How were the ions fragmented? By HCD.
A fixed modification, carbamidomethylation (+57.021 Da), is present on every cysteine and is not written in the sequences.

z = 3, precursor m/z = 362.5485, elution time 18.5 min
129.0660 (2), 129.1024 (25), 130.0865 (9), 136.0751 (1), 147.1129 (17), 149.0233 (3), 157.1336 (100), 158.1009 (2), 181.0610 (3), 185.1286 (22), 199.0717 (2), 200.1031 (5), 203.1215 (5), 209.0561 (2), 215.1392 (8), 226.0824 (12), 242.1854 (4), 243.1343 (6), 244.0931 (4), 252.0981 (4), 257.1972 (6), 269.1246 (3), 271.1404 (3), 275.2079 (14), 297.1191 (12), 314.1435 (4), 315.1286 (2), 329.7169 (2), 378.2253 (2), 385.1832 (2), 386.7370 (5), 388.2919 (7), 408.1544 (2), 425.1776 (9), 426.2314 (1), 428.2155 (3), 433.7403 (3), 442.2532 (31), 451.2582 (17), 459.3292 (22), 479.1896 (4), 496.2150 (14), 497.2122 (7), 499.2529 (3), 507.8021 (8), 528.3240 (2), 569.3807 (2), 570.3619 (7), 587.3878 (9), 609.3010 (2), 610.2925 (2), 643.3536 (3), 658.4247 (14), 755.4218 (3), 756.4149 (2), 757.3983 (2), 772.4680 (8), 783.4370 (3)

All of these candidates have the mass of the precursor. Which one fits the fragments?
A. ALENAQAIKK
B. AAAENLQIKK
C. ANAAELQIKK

It's A: ALENAQAIKK.

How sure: confident
Peak assignments:
| m/z | ion |
|---|---|
| 129.10 | y1-H2O |
| 130.09 | y1-NH3 |
| 147.11 | y1 |
| 157.13 | a2 |
| 185.13 | b2 |
| 200.10 | internal AQ |
| 215.14 | internal LE-CO |
| 226.08 | internal EN-H2O |
| 242.19 | internal IK |
| 243.13 | internal LE |
| 244.09 | internal EN |
| 257.20 | y2-H2O |
| 271.14 | internal AQA |
| 275.21 | y2 |
| 297.12 | internal ENA-H2O |
| 314.14 | internal NAQ |
| 315.13 | internal ENA |
| 329.72 | y6^2 |
| 378.23 | y7-NH3^2 |
| 385.18 | internal NAQA |
| 386.74 | y7^2 |
| 388.29 | y3 |
| 428.22 | b4 |
| 442.25 | y8-H2O^2 |
| 451.26 | y8^2 |
| 459.33 | y4 |
| 499.25 | b5 |
| 507.80 | y9^2 |
| 570.36 | y5-NH3 |
| 587.39 | y5 |
| 609.30 | b6-H2O |
| 658.42 | y6 |
| 772.47 | y7 |